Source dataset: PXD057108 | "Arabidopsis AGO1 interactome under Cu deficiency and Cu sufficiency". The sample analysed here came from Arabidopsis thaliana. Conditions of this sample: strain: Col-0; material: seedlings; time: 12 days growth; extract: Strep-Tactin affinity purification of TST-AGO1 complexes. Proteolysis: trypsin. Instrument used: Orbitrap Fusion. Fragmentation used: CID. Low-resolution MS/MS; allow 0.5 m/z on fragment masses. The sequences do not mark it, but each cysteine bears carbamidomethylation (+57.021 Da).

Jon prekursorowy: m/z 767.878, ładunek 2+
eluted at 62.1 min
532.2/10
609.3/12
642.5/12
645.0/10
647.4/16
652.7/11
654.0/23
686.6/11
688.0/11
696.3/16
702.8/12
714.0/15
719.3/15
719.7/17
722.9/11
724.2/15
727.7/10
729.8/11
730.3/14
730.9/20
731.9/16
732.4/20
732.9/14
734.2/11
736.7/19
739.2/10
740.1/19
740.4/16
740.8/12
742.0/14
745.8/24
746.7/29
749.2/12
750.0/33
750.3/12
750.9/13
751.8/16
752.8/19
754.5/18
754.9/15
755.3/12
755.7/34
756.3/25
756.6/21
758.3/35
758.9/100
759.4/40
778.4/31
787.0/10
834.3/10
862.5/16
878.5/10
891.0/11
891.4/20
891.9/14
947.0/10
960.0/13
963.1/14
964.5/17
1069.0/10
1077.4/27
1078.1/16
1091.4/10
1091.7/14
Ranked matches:
  QSEVSLLMDEVER, 90%
Modifications: none; Theoretical neutral mass: 1533.7345 Da; Explained intensity: 18%; Order not fixed by the main ion series: Q1-V4, S5-L6, E10-R13
Ions assigned: 532.2 y4 | 647.4 y5 | 740.4 b7-NH3 | 758.9 precursor-H2O^2 | 778.4 y6 | 891.4 y7 | 1091.7 y9